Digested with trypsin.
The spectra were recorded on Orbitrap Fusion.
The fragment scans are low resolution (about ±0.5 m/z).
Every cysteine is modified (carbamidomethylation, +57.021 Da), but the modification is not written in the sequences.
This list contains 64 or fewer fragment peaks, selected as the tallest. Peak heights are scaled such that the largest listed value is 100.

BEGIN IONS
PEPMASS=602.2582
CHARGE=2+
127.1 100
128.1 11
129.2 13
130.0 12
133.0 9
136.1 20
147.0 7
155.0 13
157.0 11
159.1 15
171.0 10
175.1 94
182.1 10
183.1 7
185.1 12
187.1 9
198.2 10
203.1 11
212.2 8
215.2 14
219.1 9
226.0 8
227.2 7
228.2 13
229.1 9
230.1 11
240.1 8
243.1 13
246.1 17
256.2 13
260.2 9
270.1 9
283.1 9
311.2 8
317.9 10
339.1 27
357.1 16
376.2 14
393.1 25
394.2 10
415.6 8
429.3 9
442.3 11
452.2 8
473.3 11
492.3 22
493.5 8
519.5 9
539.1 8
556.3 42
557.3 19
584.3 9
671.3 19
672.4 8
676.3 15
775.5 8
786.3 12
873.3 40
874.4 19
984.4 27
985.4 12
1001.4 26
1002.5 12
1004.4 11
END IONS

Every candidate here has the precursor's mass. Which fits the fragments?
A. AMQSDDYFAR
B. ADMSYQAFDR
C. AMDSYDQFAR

A, i.e. AMQSDDYFAR. Matches (b and y ions) = 9 for A, 3 for B and 6 for C.

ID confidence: 0.99
Annotated peaks:
  136.1 Y immonium
  175.1 y1 or a2
  185.1 b2-H2O
  203.1 b2
  228.2 y2-H2O
  246.1 y2
  376.2 y3-NH3
  393.1 y3
  556.3 y4
  557.3 y4 iso1
  671.3 y5
  672.4 y5 iso1
  786.3 y6
  873.3 y7
  874.4 y7 iso1
  984.4 y8-NH3
  985.4 y8-NH3 iso1
  1001.4 y8
  1002.5 y8 iso1